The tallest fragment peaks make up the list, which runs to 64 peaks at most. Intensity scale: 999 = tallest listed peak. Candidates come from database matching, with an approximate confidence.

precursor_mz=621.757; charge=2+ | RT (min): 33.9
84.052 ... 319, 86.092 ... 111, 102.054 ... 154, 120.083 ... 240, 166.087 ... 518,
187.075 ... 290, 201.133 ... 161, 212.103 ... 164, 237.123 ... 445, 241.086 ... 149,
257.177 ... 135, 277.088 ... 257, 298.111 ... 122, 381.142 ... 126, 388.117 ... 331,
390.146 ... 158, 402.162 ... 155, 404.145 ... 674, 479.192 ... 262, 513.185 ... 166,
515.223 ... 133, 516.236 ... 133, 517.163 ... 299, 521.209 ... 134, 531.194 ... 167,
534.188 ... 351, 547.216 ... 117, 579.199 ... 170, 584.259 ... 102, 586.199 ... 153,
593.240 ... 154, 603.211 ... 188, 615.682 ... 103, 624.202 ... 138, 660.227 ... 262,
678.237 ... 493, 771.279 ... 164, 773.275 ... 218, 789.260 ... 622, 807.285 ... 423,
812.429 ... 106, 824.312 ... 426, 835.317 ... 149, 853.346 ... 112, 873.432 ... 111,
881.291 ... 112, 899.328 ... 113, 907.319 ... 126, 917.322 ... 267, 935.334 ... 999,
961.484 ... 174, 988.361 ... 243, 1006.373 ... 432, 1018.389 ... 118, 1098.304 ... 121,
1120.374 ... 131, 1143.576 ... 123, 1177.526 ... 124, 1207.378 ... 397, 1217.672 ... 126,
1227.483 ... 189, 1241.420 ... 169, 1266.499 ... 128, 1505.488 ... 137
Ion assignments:
imm. E	102.05
imm. F	120.08
y1	166.09
y2	237.12
b2-NH3	241.09
b3-NH3	388.12
internal SGEQ	402.16
b4-NH3	517.16
b4	534.19
b5-H2O	603.21
b6-H2O	660.23
b6	678.24
b7-H2O	789.26
b7	807.29
b8-H2O	917.32
b8	935.33
b9-H2O	988.36
b9	1006.37
Rank 1: QEM(ox)ESGEQAAF
How sure: near certain, 99%
Other candidates: -
Modifications: oxidation on M3
Chemical formula: C50H75N13O22S
Monoisotopic mass: 1241.4870 Da
Matched intensity: 45%
Species: Homo sapiens

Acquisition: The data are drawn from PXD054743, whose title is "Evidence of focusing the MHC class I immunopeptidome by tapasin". In terms of species, the sample is from Homo sapiens. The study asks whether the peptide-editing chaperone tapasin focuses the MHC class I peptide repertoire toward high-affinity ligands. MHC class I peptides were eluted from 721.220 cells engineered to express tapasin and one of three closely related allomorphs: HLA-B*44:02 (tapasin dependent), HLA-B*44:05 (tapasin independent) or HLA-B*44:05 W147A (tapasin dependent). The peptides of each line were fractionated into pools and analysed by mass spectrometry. Experimental condition: strain: LCL 721.220; material: B-lymphoblast cell line; genotype: HLA-B*44:05 W147A mutant with tapasin; extract: MHC class I immunoaffinity purified peptides, acid eluted; fraction: 1. A protease was not used on the sample before the peptides were measured. These spectra were measured on TripleTOF 5600.